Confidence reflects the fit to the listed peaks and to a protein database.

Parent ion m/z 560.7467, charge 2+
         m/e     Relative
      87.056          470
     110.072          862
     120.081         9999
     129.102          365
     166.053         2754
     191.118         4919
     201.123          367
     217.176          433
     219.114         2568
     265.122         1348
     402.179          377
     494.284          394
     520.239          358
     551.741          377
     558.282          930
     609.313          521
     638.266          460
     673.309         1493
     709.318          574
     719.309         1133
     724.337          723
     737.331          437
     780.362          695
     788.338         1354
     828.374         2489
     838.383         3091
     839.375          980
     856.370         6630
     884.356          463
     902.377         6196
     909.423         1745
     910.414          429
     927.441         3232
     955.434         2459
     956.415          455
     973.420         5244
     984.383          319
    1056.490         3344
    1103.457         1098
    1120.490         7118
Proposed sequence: FANDDRHVM[Oxidation] (99%)
Calculated monoisotopic mass: 1119.4767 Da
Precursor mass error: +1.9 ppm
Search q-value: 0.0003
Observed mass: 1119.479 Da
Order not shown by the fragments: none
What each peak is: N immonium = 87.056 | H immonium = 110.072 | F immonium = 120.081 | y1 = 166.053 | a2 = 191.118 | y2-CH4SO = 201.123 | b2 = 219.114 | y2 = 265.122 | y3 = 402.179 | y4-CH4SO = 494.284 | p-H2O++ = 551.741 | y4 = 558.282 | y5-CH4SO = 609.313 | y5 = 673.309 | b6 = 719.309 | y6-CH4SO = 724.337 | y6 = 788.338 | a7 = 828.374 | y7-CH4SO = 838.383 | b7 = 856.370 | y7-H2O = 884.356 | y7 = 902.377 | y8-CH4SO = 909.423 | a8 = 927.441 | b8 = 955.434 | y8 = 973.420 | p = 1120.490

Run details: Origin (species): Homo sapiens. Sample conditions: extract: MHC class I immunoprecipitated peptides. The experiment did not involve protease digestion of the sample. Instrument for these spectra: orbitrap.